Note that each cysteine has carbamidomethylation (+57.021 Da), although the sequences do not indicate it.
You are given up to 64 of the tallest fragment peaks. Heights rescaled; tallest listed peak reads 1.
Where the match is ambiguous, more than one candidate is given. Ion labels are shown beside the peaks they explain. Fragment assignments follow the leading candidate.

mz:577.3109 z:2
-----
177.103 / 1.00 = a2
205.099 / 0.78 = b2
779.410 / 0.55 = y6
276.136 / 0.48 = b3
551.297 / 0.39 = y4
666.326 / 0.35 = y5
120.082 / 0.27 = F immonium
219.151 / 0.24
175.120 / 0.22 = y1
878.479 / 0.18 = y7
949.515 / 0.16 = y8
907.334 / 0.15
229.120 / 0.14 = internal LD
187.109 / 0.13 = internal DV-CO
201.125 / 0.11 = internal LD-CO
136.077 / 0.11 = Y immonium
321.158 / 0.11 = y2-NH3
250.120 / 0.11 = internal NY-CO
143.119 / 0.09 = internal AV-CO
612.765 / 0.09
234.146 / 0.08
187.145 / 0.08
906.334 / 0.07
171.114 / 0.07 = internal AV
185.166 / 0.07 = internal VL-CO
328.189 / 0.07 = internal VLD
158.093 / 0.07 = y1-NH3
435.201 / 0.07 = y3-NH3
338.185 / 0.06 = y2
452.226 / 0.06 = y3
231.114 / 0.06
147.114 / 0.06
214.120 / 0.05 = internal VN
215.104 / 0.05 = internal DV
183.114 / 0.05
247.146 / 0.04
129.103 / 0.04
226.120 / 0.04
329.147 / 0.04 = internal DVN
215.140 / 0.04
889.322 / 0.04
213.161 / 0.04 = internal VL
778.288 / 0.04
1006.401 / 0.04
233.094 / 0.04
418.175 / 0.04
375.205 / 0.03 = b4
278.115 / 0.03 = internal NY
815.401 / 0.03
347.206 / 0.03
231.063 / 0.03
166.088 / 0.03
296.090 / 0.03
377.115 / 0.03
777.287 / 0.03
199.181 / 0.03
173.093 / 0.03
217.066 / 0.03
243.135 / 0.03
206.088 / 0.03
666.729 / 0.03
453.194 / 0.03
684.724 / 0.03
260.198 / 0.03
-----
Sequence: GFAVLDVNYR
Probability correct: 99%
PTMs: none
Calculated monoisotopic mass: 1152.5928 Da
Matched intensity: 78%
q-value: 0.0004
Taxon: Mytilus galloprovincialis
Observed mass: 1152.607 Da
Order taken from the database: G1-F2

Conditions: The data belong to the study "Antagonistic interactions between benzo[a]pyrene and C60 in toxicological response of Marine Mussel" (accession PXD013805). This sample is of Mytilus galloprovincialis origin. Peptides were generated by digestion with trypsin. The mass spectrometer was LTQ Orbitrap Velos.